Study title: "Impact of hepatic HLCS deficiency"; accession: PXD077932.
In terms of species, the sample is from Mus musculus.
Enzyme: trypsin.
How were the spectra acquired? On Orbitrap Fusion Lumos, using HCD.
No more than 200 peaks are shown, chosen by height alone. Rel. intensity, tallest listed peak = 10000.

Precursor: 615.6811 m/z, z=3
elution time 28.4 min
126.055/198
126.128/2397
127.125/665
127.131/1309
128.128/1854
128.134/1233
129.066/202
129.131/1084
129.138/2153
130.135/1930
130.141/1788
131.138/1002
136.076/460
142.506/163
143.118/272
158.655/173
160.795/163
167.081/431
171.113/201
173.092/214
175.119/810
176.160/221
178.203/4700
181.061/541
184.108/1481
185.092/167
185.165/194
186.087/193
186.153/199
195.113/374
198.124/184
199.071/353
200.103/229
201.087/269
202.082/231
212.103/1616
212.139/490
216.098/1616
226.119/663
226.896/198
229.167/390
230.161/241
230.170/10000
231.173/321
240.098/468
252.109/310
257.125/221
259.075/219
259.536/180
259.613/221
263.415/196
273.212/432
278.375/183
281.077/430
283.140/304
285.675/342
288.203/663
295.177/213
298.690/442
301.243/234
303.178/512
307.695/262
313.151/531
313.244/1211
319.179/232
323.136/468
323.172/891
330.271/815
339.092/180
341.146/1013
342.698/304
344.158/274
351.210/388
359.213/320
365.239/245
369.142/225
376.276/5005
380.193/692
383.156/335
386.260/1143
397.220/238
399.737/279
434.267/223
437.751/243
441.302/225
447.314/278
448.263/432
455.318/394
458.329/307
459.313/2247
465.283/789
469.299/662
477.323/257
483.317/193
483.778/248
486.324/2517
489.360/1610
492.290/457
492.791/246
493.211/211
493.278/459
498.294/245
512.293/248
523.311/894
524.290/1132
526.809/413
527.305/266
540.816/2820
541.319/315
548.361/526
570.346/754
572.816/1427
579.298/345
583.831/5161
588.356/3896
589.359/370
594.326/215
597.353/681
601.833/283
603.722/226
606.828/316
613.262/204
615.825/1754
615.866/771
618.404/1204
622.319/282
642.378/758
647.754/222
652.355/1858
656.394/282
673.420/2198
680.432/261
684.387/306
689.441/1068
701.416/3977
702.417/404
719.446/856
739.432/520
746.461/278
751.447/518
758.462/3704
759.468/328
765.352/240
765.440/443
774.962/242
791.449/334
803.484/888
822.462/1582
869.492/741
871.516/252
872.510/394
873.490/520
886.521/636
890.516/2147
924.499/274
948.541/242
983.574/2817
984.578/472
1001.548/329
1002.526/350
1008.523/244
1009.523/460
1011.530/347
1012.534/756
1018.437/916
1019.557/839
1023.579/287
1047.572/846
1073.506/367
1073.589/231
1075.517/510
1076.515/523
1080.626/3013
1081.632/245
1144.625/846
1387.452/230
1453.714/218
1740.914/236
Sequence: SQQK[TMT6plex]PPQGIEM[Oxidation]K[TMT6plex]
How sure: 0.99
PTMs: a TMT 6/10/11-plex tag on K4, oxidation on M11 and a TMT 6/10/11-plex tag on K12 | Error: -0.9 ppm | Intensity explained: 54% | Taxon: Mus musculus
Fragment matches: reporter ion (126.128), reporter ion (127.125), reporter ion (127.131), reporter ion (128.128), reporter ion (128.134), reporter ion (129.131), reporter ion (129.138), reporter ion (130.135), reporter ion (130.141), reporter ion (131.138), b(2)-NH3 (199.071), b(2) (216.098), tag ion (230.170), tag ion isotope (231.173), internal-PQG (283.140), internal-PPQ (323.172), b(4)-NH3++ (342.698), b(3) (344.158), b(4)++ (351.210), y(1) (376.276), internal-PPQG (380.193), b(5)++ (399.737), b(6)++ (448.263), y(2)-CH4SO (459.313), y(7)-CH4SO++ (492.290), y(7)-CH4SO++ isotope (492.791), internal-PPQGI (493.278), b(7)++ (512.293), y(2) (523.311), y(7)++ (524.290), y(8)-CH4SO++ (540.816), y(8)-CH4SO++ isotope (541.319), y(8)++ (572.816), y(3)-CH4SO (588.356), y(3)-CH4SO isotope (589.359), internal-PPQGIE (622.319), y(3) (652.355), a(4) (673.420), internal-QK[TMT6plex]PP (680.432), b(4)-NH3 (684.387), b(4) (701.416), b(4) isotope (702.417), y(9)-CH4SO++ (719.446), y(9)++ (751.447), y(5)-CH4SO (758.462), y(5)-CH4SO isotope (759.468), y(4) (765.440), y(5) (822.462), y(6)-CH4SO (886.521), y(7)-CH4SO (983.574), y(7)-CH4SO isotope (984.578), b(7) (1023.579), y(7) (1047.572), y(8)-CH4SO (1080.626), y(8)-CH4SO isotope (1081.632), y(8) (1144.625)